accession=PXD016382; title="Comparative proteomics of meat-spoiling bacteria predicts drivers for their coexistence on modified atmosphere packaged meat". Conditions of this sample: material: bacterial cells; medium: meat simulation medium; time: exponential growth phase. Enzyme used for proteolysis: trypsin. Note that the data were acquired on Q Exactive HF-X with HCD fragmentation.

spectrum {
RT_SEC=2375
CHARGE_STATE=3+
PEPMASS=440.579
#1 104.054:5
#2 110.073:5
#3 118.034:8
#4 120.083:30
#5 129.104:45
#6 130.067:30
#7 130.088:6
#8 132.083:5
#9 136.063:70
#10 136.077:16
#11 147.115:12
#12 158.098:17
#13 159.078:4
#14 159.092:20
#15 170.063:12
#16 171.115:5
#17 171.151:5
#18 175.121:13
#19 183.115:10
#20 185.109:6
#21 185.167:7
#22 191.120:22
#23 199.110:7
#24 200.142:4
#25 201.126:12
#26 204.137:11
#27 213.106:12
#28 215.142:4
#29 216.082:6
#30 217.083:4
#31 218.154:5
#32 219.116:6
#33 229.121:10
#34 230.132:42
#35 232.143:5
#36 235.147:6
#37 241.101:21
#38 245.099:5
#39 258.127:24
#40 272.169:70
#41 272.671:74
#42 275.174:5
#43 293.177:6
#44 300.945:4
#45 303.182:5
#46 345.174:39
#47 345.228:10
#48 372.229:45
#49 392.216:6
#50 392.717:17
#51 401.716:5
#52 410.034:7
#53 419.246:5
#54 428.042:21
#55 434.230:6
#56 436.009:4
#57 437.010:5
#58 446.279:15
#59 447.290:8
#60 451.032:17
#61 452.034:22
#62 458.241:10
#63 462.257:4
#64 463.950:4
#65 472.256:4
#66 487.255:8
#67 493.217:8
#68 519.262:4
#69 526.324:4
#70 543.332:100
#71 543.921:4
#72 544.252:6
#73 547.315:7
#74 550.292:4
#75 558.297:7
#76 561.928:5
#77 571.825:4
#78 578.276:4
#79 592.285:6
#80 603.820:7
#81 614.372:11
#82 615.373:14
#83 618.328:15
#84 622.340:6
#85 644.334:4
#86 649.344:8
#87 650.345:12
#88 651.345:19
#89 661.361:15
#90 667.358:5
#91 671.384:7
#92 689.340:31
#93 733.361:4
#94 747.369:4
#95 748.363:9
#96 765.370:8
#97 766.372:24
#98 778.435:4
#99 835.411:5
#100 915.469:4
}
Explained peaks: {"372.229": "y4", "129.104": "y1-H2O", "136.077": "Y immonium", "147.115": "y1", "204.137": "y2", "458.241": "y9^2", "649.344": "b5", "487.255": "y5", "558.297": "y6", "671.384": "y7", "603.820": "y11^2", "130.088": "y1-NH3", "104.054": "M immonium", "419.246": "prec-CH4SO^3", "275.174": "y3", "550.292": "b10-NH3^2", "915.469": "y9", "571.825": "y11-CH4SO^2"}
Candidates, best first:
  IKYPM(ox)LADPAGK (probable)
Modified residues: oxidation on M5
Calculated mass: 1318.6955 Da
Share of listed intensity explained: 15%
Bond coverage: 9 of 11
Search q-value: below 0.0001
Neutral mass: 1318.715 Da
Order taken from the database: K2-Y3, P4-M5